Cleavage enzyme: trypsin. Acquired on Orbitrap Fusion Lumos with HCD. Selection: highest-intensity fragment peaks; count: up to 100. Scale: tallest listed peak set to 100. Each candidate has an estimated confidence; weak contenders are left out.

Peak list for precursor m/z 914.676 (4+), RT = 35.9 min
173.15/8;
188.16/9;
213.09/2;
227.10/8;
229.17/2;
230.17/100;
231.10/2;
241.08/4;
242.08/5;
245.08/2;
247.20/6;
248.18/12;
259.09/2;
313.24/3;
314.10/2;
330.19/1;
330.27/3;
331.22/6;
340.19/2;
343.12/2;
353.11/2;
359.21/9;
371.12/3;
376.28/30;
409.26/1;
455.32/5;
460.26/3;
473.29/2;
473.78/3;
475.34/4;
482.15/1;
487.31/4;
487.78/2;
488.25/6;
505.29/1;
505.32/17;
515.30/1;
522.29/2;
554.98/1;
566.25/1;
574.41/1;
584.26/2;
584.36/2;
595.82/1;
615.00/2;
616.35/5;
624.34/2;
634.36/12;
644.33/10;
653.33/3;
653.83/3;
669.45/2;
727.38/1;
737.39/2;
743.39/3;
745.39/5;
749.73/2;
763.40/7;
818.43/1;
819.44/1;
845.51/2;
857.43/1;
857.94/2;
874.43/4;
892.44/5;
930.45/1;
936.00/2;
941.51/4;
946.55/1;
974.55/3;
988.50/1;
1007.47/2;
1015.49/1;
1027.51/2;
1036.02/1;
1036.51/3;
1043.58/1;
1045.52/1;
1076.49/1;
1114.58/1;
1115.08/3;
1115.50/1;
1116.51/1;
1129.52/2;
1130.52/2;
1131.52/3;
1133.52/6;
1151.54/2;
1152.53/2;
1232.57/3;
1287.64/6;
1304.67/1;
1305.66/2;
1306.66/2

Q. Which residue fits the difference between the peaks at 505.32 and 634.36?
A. The distance between the peaks is 129.04, which fits the residue mass of glutamate (E), 129.04.

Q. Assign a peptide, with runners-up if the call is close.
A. [TMT6plex]-EEK[TMT6plex]ES[Phospho]EDK[TMT6plex]PEIEDVGS[Phospho]DEEEEK[TMT6plex]
Probability: 99%

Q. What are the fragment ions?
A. y(1) +K[TMT6plex] 376.28; y(2) +E 505.32; y(3) +E 634.36; y(4) +E 763.40; y(5) +E 892.44; y(6) +D 1007.47; b(1) +[TMT6plex]-E 359.21; b(2) +E 488.25; b(3) +K[TMT6plex] 845.51; b(4) +E 974.55; b(4)++ 487.78; y(2)-H2O 487.31; y(3)-H2O 616.35; y(4)-H2O 745.39; y(5)-H2O 874.43; y(7)-H3PO4 1076.49; y(8)-H3PO4 1133.52; y(9)-H3PO4 1232.57; b(5)-H3PO4 1043.58; b(5)-H3PO4++ 522.29; b(7)-H3PO4 1287.64; b(7)-H3PO4++ 644.33; b(10)-H3PO4++ 936.00; b(13)-H3PO4++ 1114.58; a(1) 331.22; a(2) 460.26; internal PEI 340.19; internal PEIED 584.26; internal K[TMT6plex]PE 584.36; intact tag 230.17; b(13)-H3PO4++ isotope 1115.08

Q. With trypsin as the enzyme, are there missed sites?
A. missed=1; after K3.